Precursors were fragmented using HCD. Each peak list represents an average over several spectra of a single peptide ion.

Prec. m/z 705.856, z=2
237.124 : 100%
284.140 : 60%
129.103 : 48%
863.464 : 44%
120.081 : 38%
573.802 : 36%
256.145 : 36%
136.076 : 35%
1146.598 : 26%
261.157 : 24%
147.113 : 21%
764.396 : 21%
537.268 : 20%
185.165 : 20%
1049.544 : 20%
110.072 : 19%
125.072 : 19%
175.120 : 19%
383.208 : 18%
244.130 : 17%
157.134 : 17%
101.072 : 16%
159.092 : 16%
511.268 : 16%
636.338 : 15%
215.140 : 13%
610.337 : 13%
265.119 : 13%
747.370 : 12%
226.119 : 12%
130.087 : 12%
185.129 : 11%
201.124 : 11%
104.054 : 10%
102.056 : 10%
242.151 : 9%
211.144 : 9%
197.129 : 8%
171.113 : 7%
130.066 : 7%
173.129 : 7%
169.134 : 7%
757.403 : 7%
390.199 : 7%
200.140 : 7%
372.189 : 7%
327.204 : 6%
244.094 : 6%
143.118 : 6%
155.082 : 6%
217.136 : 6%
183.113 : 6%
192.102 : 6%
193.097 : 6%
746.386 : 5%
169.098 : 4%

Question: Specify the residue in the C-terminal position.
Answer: Residue: lysine (K).

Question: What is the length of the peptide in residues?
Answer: Its length is 11 residues.

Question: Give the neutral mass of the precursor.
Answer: A neutral mass of 1409.697 Da follows from (m/z − 1.00728) × 2.

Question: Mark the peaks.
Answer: imm Q at 101.072, imm E at 102.056, imm F at 120.081, y1-H2O at 129.103, y1-NH3 at 130.087, imm Y at 136.076, y1 at 147.113, imm W at 159.092, a2 at 237.124, int EN at 244.094, y2-NH3 at 244.130, int PW-CO at 256.145, y2 at 261.157, b2 at 265.119, int PW at 284.140, int VQV at 327.204, y3-H2O at 372.189, int PWV at 383.208, y3 at 390.199, int PWVQ at 511.268, y4 at 537.268, y9++ at 573.802, int PWVQV at 610.337, y5 at 636.338, y6-H2O at 746.386, y6-NH3 at 747.370, int PWVQVF at 757.403, y6 at 764.396, y7 at 863.464, y8 at 1049.544, y9 at 1146.598

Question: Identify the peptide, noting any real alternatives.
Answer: TYPWVQVFENK - 99%

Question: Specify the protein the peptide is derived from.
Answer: Galactose-1-phosphate uridylyltransferase (galT, P09148), residues 144 to 154.

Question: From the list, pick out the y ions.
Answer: y1, y2, y3, y4, y5, y6, y7, y8 and y9.

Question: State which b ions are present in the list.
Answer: b2.